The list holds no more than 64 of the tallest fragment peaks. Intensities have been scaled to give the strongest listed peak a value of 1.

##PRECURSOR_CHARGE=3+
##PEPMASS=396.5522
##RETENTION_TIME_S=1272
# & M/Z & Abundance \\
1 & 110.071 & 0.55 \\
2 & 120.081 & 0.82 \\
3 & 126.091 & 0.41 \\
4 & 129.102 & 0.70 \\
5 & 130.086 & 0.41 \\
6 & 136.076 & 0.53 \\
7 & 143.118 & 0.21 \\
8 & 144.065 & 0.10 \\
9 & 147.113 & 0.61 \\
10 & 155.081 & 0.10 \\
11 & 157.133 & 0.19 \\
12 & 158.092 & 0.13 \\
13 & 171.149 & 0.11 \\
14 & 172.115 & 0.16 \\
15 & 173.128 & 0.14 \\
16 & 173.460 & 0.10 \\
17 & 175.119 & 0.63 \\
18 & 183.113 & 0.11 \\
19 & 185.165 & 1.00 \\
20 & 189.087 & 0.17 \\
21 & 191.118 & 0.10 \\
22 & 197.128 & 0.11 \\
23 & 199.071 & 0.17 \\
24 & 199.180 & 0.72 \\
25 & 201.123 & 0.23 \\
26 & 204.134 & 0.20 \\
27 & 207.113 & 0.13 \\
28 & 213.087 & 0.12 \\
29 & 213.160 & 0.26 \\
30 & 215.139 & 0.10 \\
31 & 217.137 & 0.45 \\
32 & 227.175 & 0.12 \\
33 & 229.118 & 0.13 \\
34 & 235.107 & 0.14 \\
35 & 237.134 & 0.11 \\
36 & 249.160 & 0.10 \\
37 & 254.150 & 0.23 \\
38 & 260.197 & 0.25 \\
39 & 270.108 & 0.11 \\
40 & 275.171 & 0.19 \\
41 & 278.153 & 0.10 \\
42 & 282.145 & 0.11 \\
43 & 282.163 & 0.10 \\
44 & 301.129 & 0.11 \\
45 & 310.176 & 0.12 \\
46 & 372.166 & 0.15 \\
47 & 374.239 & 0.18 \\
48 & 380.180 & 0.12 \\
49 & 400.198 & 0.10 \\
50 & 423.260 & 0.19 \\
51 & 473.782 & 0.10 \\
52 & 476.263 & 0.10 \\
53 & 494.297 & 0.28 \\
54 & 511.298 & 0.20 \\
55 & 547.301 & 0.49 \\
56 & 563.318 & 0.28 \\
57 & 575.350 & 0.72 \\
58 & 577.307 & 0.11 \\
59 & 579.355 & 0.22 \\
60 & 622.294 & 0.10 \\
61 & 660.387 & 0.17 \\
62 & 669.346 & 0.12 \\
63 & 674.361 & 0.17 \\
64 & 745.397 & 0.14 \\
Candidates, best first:
  LLDTAYHVAGK | 99%
Modifications: none; Molecular formula: C54H86N14O16; Precursor mass error: +0.1 ppm; Share of listed intensity explained: 32%; Backbone bonds with an ion: 8 of 10; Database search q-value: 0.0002; Order taken from the database: D3-T4
Assignments: 199.180 [a2]; 129.102 [y1-H2O]; 147.113 [y1]; 110.071 [imm H]; 136.076 [imm Y]; 130.086 [y1-NH3]; 204.134 [y2]; 511.298 [y5]; 275.171 [y3]; 374.239 [y4]; 674.361 [y6]; 372.166 [internal AYH]; 745.397 [y7]; 227.175 [b2]; 400.198 [internal YHV]

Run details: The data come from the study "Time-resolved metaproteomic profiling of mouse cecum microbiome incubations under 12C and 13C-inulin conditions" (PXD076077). Cecal microbial cells incubated anaerobically at 37 °C in 10-fold diluted Gifu medium with 4 g/l inulin or U-13C-inulin; proteins trypsin-digested; label-free DDA LC-MS/MS on Orbitrap Fusion. Proteolytic enzyme: trypsin. The spectra come from Orbitrap Fusion, and fragmentation was by HCD.